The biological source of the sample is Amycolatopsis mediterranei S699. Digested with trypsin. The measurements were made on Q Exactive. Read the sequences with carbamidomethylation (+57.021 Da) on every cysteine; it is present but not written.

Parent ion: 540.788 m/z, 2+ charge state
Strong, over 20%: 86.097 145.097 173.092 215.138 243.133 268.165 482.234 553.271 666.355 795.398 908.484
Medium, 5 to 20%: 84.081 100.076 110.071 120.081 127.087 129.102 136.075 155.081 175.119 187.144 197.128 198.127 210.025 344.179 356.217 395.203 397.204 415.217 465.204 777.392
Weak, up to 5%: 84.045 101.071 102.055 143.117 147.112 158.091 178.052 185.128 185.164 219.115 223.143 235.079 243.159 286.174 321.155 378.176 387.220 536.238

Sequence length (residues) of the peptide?
10 residues.

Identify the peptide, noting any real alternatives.
ATLELASGYR
Conf.: 99%
Other possibilities: none found

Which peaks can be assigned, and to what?
| m/z | ion |
|---|---|
| 175.119 | y1 |
| 395.203 | y3 |
| 482.234 | y4 |
| 553.271 | y5 |
| 666.355 | y6 |
| 795.398 | y7 |
| 908.484 | y8 |
| 173.092 | b2 |
| 286.174 | b3 |
| 415.217 | b4 |
| 158.091 | y1-NH3 |
| 321.155 | y2-NH3 |
| 378.176 | y3-NH3 |
| 465.204 | y4-NH3 |
| 777.392 | y7-H2O |
| 155.081 | b2-H2O |
| 268.165 | b3-H2O |
| 397.204 | b4-H2O |
| 145.097 | a2 |
| 387.220 | a4 |
| 185.128 | internal LA |
| 187.144 | internal TL-CO |
| 197.128 | internal TL-H2O |
| 215.138 | internal TL |
| 243.133 | internal LE |
| 344.179 | internal TLE |
| 356.217 | internal LEL |
| 84.045 | imm E-H2O |
| 86.097 | imm L/I |
| 102.055 | imm E |
| 136.075 | imm Y |

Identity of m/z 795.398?
Peak m/z 795.398 -> y7: the last 7 residues (ELASGYR), charge 1+.

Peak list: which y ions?
y1, y3, y4, y5, y6, y7 and y8.

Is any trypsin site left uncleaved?
It has none.

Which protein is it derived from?
Large ribosomal subunit protein bL20 (rplT, A0A9R0UBF7), residues 16 to 25.